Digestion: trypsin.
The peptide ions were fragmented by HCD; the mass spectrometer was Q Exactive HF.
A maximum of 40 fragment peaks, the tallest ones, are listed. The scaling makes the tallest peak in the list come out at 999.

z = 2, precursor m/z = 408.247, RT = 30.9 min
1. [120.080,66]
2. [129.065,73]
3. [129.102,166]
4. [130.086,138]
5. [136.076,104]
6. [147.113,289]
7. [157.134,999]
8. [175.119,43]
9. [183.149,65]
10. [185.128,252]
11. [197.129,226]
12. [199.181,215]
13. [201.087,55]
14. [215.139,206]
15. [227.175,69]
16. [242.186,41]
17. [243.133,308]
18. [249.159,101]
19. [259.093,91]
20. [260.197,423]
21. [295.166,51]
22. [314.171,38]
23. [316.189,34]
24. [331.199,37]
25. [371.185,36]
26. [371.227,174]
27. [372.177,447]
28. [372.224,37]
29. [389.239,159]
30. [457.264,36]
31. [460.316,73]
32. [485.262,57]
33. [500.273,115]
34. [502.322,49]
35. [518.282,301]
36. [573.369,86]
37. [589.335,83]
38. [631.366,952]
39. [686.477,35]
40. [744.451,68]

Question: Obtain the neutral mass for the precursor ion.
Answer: The calculation (m/z − 1.00728) × 2 returns 814.479 Da.

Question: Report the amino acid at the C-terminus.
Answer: That is lysine (K).

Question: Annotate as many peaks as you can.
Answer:
129.102 y1-H2O+
130.086 y1-NH3+
147.113 y1+
157.134 a2+
185.128 b2+
199.181 int(LL-CO)
215.139 int(LE-CO)
227.175 int(LL)
242.186 y2-H2O+
243.133 int(LE)
259.093 int(EE)
260.197 y2+
316.189 y5++
371.227 y3-H2O+
372.177 int(LEE)
389.239 y3+
485.262 int(LLEE)
500.273 y4-H2O+
518.282 y4+
631.366 y5+
744.451 y6+

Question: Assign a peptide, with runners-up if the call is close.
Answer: ALLEELK [secure]

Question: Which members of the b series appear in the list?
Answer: b2.